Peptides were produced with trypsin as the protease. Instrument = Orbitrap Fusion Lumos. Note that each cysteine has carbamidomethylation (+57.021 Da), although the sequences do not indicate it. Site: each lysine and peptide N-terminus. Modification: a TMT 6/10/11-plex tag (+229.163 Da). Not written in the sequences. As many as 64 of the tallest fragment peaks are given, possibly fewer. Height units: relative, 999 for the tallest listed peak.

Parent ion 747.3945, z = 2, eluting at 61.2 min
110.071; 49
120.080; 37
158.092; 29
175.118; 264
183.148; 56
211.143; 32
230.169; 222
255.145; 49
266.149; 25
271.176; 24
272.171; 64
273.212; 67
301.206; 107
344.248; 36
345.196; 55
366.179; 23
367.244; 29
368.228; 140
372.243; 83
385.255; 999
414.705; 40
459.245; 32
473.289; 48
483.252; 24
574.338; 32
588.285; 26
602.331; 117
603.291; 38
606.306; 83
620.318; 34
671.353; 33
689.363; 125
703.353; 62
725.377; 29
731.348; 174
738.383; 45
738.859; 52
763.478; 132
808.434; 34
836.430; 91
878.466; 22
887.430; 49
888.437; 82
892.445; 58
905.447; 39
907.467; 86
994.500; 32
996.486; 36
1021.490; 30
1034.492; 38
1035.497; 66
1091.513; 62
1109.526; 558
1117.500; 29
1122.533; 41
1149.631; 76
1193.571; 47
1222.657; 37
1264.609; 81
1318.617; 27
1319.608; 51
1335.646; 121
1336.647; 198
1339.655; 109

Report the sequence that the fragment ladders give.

The neutral mass calculated from the precursor m/z 747.3945 and charge 2+ is 1492.774 Da.

We read the y series from the C-terminus, starting from water plus a proton (19.018):
y1 175.118: +156.100 = R
y3 385.255: +210.137 = a gap, perhaps L/I + P
y(n) 892.445: +507.190 = residues not identified by this step
y(n) 1021.490: +129.045 = E
y(n) 1122.533: +101.043 = T
y(n) 1193.571: +71.038 = A
Last y ion to MH+: 300.21 = A with the terminal +229.16

Take a proton (1.007) as the start and read the b series from the N-terminus:
b1 301.206: +300.199 = A with the terminal +229.16
b2 372.243: +71.037 = A
b3 473.289: +101.046 = T
b4 602.331: +129.042 = E
b5 689.363: +87.032 = S
b6 836.430: +147.067 = F
b7 907.467: +71.037 = A
b8 994.500: +87.033 = S
b9 1109.526: +115.026 = D
From the last b ion to the whole peptide (MH+, less water): 366.25 = residues not identified by this step

Partial sequence: AATESFASD[210.137 Da]R.

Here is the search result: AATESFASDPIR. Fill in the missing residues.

210.137 Da is PI, whose residues add up to 210.137.
Peptide mass: 1492.772 Da (calculated).

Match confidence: high, 99%
Labelled peaks: {"120.080": "immonium F", "158.092": "y1-17", "175.118": "y1", "183.148": "internal PI-28", "211.143": "internal PI", "230.169": "tag ion", "271.176": "y2-17", "273.212": "a1", "301.206": "b1", "344.248": "a2", "367.244": "y3-18", "368.228": "y3-17", "372.243": "b2", "385.255": "y3", "473.289": "b3", "483.252": "y4-17", "574.338": "a4", "588.285": "y11-18^2", "602.331": "b4", "671.353": "b5-18", "689.363": "b5", "738.383": "precursor-18^2", "808.434": "a6", "836.430": "b6", "892.445": "y8", "907.467": "b7", "994.500": "b8", "1021.490": "y9", "1091.513": "b9-18", "1109.526": "b9", "1122.533": "y10", "1193.571": "y11"}
Probable co-eluting peptide: DSGNQPPALLPR, charge 2, m/z 747.42; its peaks: y2 272.171, b4 603.291, b5 731.348, y7 763.478, b8 996.486, y11 1149.631, b10 1222.657